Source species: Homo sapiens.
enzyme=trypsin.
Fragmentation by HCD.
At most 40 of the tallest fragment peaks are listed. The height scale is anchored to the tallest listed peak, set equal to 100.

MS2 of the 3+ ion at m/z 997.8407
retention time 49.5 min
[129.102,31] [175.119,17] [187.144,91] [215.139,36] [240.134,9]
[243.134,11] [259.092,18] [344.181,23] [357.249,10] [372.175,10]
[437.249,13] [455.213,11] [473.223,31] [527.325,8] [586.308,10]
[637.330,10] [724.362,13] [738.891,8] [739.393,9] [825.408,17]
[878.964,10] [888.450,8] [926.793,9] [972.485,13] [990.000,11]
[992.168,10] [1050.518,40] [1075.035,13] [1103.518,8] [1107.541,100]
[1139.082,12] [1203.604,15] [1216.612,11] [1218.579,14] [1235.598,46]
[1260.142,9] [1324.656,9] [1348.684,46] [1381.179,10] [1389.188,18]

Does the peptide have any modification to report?
Modifications to report: none.

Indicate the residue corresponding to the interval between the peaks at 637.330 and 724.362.
Observed difference: 87.032. Matching residue: serine (S). Residue mass: 87.032.

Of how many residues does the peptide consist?
It contains 26 residues.

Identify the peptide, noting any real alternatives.
TIEELEKEMLNGQKLQGPQTSAEVYR
ID confidence: very high

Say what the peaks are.
mz,ion
175.119,y1
437.249,y3
637.330,y5
724.362,y6
825.408,y7
1050.518,y9
1107.541,y10
1235.598,y11
1348.684,y12
738.891,y13²⁺
888.450,y16²⁺
1075.035,y19²⁺
1139.082,y20²⁺
1203.604,y21²⁺
1260.142,y22²⁺
1324.656,y23²⁺
1389.188,y24²⁺
215.139,b2
344.181,b3
473.223,b4
586.308,b5
972.485,b8
1103.518,b9
1216.612,b10
878.964,b15²⁺
1218.579,y11-NH3
455.213,b4-H2O
187.144,a2
992.168,prec-NH3³⁺
243.134,internal-IE
259.092,internal-EE
372.175,internal-IEE
739.393,y13²⁺ iso1

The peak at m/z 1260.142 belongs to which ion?
The peak at m/z 1260.142 is y22²⁺: the last 22 residues (LEKEMLNGQKLQGPQTSAEVYR), charge 2+.

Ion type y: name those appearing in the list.
y1, y3, y5, y6, y7, y9, y10, y11, y12, y13, y16, y19, y20, y21, y22, y23 and y24.

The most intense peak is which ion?
m/z 1107.541, ion y10, the last 10 residues (GPQTSAEVYR), charge 1+.

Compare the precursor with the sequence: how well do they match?
Calculated m/z: 997.8412; error: -0.5 ppm.